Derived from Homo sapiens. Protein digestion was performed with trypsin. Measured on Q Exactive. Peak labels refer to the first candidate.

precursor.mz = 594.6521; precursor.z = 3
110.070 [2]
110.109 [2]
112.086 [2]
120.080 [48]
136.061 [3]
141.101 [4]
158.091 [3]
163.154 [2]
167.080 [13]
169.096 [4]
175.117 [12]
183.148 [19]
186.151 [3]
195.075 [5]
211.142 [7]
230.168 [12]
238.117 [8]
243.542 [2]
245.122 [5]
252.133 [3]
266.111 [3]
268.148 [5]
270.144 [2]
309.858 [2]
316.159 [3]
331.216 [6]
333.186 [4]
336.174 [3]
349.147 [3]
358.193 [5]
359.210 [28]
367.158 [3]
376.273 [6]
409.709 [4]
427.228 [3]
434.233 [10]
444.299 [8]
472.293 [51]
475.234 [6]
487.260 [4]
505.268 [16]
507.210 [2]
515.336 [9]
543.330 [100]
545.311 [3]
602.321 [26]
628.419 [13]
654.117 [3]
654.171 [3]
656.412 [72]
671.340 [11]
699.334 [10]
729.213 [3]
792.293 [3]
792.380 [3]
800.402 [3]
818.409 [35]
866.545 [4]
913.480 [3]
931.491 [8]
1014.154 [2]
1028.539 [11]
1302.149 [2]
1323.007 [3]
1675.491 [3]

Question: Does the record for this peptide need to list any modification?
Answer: Yes, the peptide bears a TMT 6/10/11-plex tag on the N-terminus and phosphorylation on S8.

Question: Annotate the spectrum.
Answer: 112.086 Imm-R-NH3, 120.080 Imm-F, 141.101 internal PA-CO, 158.091 y1-NH3, 169.096 internal PA, 175.117 y1, 183.148 internal LP-CO, 211.142 internal LP, 230.168 cleaved tag, 245.122 y2-NH3, 252.133 internal PAT-H2O, 270.144 internal PAT, 316.159 y3-NH3, 331.216 a1, 333.186 y3, 336.174 y7-H3PO4²⁺, 359.210 b1, 409.709 y8-H3PO4²⁺, 434.233 y4, 444.299 a2, 472.293 b2, 487.260 y5-H2O, 505.268 y5, 515.336 a3, 543.330 b3, 602.321 y6, 628.419 a4, 656.412 b4, 671.340 y7-H3PO4, 818.409 y8-H3PO4, 866.545 b6, 931.491 y9-H3PO4, 1028.539 y10-H3PO4

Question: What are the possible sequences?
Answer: [TMT6plex]-ELALPLFS[Phospho]PATASR 99%

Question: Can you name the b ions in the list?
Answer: b1, b2, b3, b4 and b6.

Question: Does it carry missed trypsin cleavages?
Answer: Zero.